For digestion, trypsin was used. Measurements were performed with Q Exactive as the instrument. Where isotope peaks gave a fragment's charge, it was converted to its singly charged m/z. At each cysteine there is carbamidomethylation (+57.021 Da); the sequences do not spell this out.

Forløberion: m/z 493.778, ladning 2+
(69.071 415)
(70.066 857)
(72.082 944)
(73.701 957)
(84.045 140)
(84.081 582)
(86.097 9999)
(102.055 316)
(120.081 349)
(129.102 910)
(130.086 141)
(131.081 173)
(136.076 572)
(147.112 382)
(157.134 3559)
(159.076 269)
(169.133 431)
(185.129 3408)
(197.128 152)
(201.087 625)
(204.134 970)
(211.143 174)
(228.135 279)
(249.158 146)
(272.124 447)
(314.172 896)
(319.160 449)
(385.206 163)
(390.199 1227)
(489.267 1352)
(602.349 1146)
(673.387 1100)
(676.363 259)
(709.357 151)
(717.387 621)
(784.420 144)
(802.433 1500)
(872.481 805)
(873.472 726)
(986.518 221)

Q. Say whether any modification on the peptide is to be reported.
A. The answer is no.

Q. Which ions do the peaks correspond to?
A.
- 72.082: immonium V
- 84.045: immonium E-H2O
- 84.081: immonium K-NH3
- 86.097: immonium L/I
- 102.055: immonium E
- 129.102: y1-H2O
- 130.086: y1-NH3
- 147.112: y1
- 157.134: a2
- 185.129: b2
- 201.087: internal AE
- 204.134: y2
- 272.124: internal AEA
- 314.172: b3
- 319.160: y3
- 385.206: b4
- 390.199: y4
- 489.267: y5
- 602.349: y6
- 673.387: y7
- 784.420: y8-H2O
- 802.433: y8
- 873.472: y9

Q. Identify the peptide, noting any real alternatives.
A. IAEAIVADGK
Posterior probability: 99%